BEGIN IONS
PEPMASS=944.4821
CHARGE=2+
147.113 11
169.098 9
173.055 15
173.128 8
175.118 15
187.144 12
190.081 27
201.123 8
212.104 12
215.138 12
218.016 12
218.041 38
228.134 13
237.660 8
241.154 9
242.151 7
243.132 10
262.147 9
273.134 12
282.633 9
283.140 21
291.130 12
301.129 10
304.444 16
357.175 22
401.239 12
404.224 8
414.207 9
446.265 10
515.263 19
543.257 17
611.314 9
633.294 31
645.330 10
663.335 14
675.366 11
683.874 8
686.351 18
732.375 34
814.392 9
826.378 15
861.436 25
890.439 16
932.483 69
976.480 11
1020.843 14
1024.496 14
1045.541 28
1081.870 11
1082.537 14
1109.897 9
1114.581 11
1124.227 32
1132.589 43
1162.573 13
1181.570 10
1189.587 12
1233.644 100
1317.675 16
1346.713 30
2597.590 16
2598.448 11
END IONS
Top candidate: ELNAAEKRPFVEEAER (prob. 0.90)
Modifications: none; Chemical formula: C81H130N24O28; Share of listed intensity explained: 16%; Backbone bonds with an ion: 6 of 15; Order not shown by the fragments: E1-L2, A4-K7, P9-V11, E12-E15
Fragment assignments:
- y9, 1132.589
- y5, 633.294
- b3, 357.175
- y11-H2O²⁺, 686.351
- y1, 175.118
- a2, 215.138
- y9-H2O, 1114.581
- y8, 976.480
- b2, 243.132

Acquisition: Species of origin: Homo sapiens. The study tests a T2A self-cleaving peptide and a non-cleavable mutant as matched controls for TurboID proximity labeling, so that the protein of interest is present in both experimental and control setups. It is applied to find interactors of the glucocorticoid receptor and the SARS-CoV-2 nucleocapsid and NSP7 proteins in doxycycline-inducible human cells. Sample conditions: material: cells; extract: streptavidin pull-down of biotinylated proteins. Proteins were proteolysed with trypsin. Source instrument: Q Exactive HF. Fragment m/z values are singly charged equivalents where a charge could be assigned, and as recorded otherwise.